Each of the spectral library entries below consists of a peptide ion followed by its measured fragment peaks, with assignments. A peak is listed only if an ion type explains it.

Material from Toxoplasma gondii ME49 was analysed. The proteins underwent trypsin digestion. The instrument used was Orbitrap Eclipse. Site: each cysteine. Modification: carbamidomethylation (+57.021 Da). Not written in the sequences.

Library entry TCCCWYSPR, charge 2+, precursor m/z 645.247
133.043|9.0% (immonium C(cam))
175.119|11.3% (y1)
234.090|6.4% (a2)
255.144|8.5% (y2-17)
262.084|19.7% (b2)
272.171|27.5% (y2)
359.204|22.7% (y3)
514.710|8.4% (y7^2)
522.267|22.5% (y4)
594.723|7.2% (y8^2)
708.346|32.5% (y5)
868.374|46.8% (y6)
1028.406|100.0% (y7)
Estimated probability: 99%

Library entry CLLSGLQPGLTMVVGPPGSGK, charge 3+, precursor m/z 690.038
129.102|13.0% (y1-18)
133.042|6.2% (a1)
147.113|12.7% (y1)
246.127|28.6% (a2)
263.138|7.8% (y6-17^2)
274.122|19.3% (b2)
332.165|7.8% (internal TMV)
351.202|22.8% (internal VGPP)
369.214|13.0% (internal PGLT)
387.207|16.5% (b3)
445.241|16.8% (y5)
531.268|20.5% (b5)
542.295|65.5% (y6)
599.318|100.0% (y7)
644.342|13.7% (b6)
698.386|62.6% (y8)
754.392|10.9% (b7-18)
772.406|44.8% (b7)
797.453|30.3% (y9)
926.478|9.2% (b9)
928.494|15.7% (y10)
1029.547|20.6% (y11)
1039.553|7.3% (b10)
1122.596|10.8% (b11-18)
1140.624|8.9% (b11)
1271.667|8.3% (b12)
1296.707|13.8% (y14)
Estimated probability: 99%